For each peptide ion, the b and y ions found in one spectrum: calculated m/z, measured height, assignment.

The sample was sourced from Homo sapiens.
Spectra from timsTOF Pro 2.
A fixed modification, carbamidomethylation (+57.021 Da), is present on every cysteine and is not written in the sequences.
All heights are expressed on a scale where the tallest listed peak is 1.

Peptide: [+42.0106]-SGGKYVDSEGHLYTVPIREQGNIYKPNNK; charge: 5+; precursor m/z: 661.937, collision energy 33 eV
261.156 0.08 y2
372.188 0.10 b4
375.177 0.13 b7++
375.199 0.05 y3
472.251 1.00 y4
535.251 0.24 b5
580.254 0.35 b11++
600.346 0.25 y5
634.320 0.11 b6
636.796 0.17 b12++
718.328 0.12 b13++
749.346 0.20 b7
763.410 0.08 y6
768.852 0.16 b14++
787.426 0.27 y13++
818.386 0.06 b15++
835.952 0.20 y14++
876.494 0.07 y7
885.487 0.17 y15++
936.010 0.06 y16++
990.537 0.07 y8
1017.542 0.06 y17++
1022.443 0.03 b10
1074.084 0.08 y18++
1142.614 0.20 y19++
1158.566 0.14 b21++
1159.501 0.03 b11
1215.588 0.23 b22++
1272.130 0.13 b23++
1272.585 0.07 b12
1435.649 0.08 b13
1536.697 0.15 b14

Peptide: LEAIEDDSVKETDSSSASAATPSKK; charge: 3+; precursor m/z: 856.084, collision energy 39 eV
243.134 0.31 b2
275.208 0.11 y2
314.171 0.92 b3
459.293 1.00 y4
517.777 0.27 y11++
556.298 0.12 b5
560.340 0.10 y5
561.293 0.48 y12++
618.807 0.44 y13++
631.377 0.47 y6
665.822 0.36 b12++
669.331 0.45 y14++
702.414 0.54 y7
723.336 0.30 b13++
766.852 0.64 b14++
786.352 0.44 b7
789.446 0.55 y8
797.900 0.49 y16++
847.434 0.11 y17++
860.484 0.51 y9
890.950 0.14 y18++
932.918 0.58 b18++
947.516 0.23 y10
948.463 0.24 y19++
1003.955 0.71 b20++
1005.977 0.52 y20++
1034.548 0.25 y11
1054.479 0.31 b21++
1070.498 0.95 y21++
1100.547 0.24 b10
1121.580 0.24 y12
1127.040 0.26 y22++
1162.559 0.67 y23++
1227.080 0.10 y24++
1236.607 0.11 y13
1330.637 0.22 b12
1337.654 0.23 y14
1445.664 0.24 b13

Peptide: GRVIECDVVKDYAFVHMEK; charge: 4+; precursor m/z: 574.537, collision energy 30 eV
313.198 0.30 b3
407.196 0.58 y3
426.282 1.00 b4
544.255 0.64 y4
555.325 0.14 b5
634.311 0.60 y10++
636.324 0.82 b11++
643.323 0.31 y5
715.356 0.35 b6
753.375 0.66 b13++
790.392 0.73 y6
830.383 0.61 b7
861.429 0.13 y7
929.451 0.16 b8
935.429 0.66 y15++
1024.492 0.55 y8
1028.519 0.71 b9
1139.519 0.64 y9
1271.641 0.29 b11